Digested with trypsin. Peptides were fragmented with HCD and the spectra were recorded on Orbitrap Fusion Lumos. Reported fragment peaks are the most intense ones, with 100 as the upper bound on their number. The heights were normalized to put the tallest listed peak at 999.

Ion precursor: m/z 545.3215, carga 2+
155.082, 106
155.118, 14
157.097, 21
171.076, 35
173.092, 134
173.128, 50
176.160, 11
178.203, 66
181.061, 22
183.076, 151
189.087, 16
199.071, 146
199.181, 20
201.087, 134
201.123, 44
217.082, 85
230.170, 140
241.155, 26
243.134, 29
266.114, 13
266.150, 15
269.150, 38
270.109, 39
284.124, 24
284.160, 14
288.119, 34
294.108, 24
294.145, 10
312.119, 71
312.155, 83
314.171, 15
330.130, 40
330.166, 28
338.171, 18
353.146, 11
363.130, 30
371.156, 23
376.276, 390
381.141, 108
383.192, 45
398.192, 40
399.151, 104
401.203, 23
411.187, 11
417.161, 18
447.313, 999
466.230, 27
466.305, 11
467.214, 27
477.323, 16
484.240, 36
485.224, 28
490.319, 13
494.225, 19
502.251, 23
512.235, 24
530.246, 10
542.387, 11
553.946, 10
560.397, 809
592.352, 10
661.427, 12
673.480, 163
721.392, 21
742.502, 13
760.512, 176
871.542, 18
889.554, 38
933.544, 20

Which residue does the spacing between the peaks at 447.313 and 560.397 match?
A residue mass of 113.084, that of leucine or isoleucine (L/I), matches the observed gap of 113.084.

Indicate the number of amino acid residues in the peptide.
The peptide is 8 residues long.

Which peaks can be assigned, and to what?
173.092 a2 | 173.128 int SL-28 | 183.076 b2-18 | 189.087 int ES-28 | 199.071 int ES-18 | 201.087 b2 | 201.123 int SL | 217.082 int ES | 230.170 intact tag | 270.109 int AES-18 | 288.119 int AES | 312.119 b3-18 | 312.155 int ESL-18 | 330.130 b3 | 330.166 int ESL | 376.276 y1 | 399.151 b4-18 | 401.203 int AESL | 417.161 b4 | 447.313 y2 | 502.251 a5 | 512.235 b5-18 | 530.246 b5 | 542.387 y3-18 | 560.397 y3 | 673.480 y4 | 742.502 y5-18 | 760.512 y5 | 871.542 y6-18 | 889.554 y6

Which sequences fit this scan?
#1 EAESLIAK[+229.1629] | 99%

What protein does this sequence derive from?
T-complex protein 1 subunit beta (Cct2, P80314), residues 112 to 119.

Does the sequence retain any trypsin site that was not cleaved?
None.

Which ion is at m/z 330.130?
That peak, m/z 330.130, is b3: the first 3 residues (EAE), charge 1+.